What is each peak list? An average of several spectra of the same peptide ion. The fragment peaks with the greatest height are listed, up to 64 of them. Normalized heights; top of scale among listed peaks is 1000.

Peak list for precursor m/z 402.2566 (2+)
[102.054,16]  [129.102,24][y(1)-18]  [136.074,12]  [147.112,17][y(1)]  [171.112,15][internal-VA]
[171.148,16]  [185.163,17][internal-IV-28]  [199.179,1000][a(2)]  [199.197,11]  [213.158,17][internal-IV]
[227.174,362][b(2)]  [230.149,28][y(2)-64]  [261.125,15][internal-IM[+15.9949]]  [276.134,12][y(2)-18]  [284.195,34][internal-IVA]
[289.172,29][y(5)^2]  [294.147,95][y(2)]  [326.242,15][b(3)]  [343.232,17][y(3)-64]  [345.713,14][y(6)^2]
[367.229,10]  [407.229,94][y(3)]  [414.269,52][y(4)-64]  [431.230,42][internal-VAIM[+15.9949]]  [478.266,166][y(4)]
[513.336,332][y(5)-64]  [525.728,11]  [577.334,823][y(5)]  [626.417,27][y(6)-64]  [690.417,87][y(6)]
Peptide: IIVAIM[+15.9949]K
Conf.: 99%
Modifications: oxidation on M6 | Elemental formula: C37H70N8O9S | Theoretical neutral mass: 802.4986 Da

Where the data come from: The sample is from Mus musculus. Fragmentation used: HCD.